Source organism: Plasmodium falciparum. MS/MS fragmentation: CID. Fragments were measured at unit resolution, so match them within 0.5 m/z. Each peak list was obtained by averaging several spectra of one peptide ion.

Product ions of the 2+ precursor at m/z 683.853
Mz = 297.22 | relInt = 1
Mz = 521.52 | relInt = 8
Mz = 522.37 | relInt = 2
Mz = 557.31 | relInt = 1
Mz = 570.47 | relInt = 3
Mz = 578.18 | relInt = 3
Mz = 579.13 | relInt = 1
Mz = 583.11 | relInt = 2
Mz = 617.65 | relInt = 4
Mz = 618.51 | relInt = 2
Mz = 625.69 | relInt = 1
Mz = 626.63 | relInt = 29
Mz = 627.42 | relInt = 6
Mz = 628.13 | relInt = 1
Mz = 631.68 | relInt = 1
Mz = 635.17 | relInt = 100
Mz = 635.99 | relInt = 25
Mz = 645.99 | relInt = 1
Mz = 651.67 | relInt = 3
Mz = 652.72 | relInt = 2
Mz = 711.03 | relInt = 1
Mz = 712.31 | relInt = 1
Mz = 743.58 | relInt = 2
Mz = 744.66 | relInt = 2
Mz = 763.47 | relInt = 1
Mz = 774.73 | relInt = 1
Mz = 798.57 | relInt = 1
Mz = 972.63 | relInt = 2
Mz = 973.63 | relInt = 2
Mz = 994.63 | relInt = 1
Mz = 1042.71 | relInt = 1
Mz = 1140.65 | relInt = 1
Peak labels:
635.17 → p-98^2
626.63 → y10^2
521.52 → y9-98^2
570.47 → y9^2
578.18 → y10-98^2
972.63 → y8
994.63 → b9-98
297.22 → b3-98
Ranking:
#1 NIS[Phospho]NDLELIKK | 0.99
Mods: phosphorylation on S3
Intensity explained: 69%